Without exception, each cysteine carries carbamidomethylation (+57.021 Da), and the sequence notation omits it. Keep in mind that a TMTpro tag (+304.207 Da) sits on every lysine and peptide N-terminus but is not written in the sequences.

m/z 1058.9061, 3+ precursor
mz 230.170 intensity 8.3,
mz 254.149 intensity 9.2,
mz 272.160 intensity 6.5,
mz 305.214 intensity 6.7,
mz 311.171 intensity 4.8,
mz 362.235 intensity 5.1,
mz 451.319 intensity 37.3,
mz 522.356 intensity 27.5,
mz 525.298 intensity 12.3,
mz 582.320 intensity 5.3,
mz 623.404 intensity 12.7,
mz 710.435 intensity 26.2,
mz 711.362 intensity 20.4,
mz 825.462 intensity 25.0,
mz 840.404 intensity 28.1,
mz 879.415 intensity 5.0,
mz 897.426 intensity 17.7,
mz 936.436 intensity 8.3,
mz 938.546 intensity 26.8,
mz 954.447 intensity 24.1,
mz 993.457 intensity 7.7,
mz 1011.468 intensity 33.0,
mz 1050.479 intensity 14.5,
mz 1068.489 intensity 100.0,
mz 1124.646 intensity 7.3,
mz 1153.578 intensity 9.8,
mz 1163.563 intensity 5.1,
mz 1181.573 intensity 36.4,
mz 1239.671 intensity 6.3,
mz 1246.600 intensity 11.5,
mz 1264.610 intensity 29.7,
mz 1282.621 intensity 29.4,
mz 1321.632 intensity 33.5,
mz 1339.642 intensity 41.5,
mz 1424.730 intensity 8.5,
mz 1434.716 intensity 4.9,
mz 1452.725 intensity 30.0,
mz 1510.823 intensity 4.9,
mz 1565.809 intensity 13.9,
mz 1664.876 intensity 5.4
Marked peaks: {"254.149": "int GLT-H2O", "272.160": "int GLT", "305.214": "whole tag", "362.235": "b1", "451.319": "y1", "522.356": "y2", "525.298": "b2", "582.320": "b3", "623.404": "y3", "710.435": "y4", "711.362": "b4", "825.462": "y5", "840.404": "b5", "879.415": "b6-H2O", "897.426": "b6", "936.436": "b7-H2O", "938.546": "y6", "954.447": "b7", "993.457": "b8-H2O", "1011.468": "b8", "1050.479": "b9-H2O", "1068.489": "b9", "1124.646": "y8", "1153.578": "a10", "1163.563": "b10-H2O", "1181.573": "b10", "1239.671": "y9", "1264.610": "b11-H2O", "1282.621": "b11", "1321.632": "b12-H2O", "1339.642": "b12", "1424.730": "a13", "1434.716": "b13-H2O", "1452.725": "b13", "1510.823": "y12", "1565.809": "b14", "1664.876": "b15"}
Peptide: GYGEEGGGGLTGLLVGTLDSVLDSTAK - almost certain, 99%
Formula: C126[13C]14H230N30[15N]4O48; Monoisotopic mass: 3173.6953 Da; Error: +0.4 ppm; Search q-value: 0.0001; Order taken from the database: G16-L18, S20-V21

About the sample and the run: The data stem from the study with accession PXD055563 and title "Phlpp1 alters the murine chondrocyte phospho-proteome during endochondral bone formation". The biological material was derived from Mus musculus. Protein cleavage by trypsin. The instrument in this experiment was Orbitrap Fusion Lumos.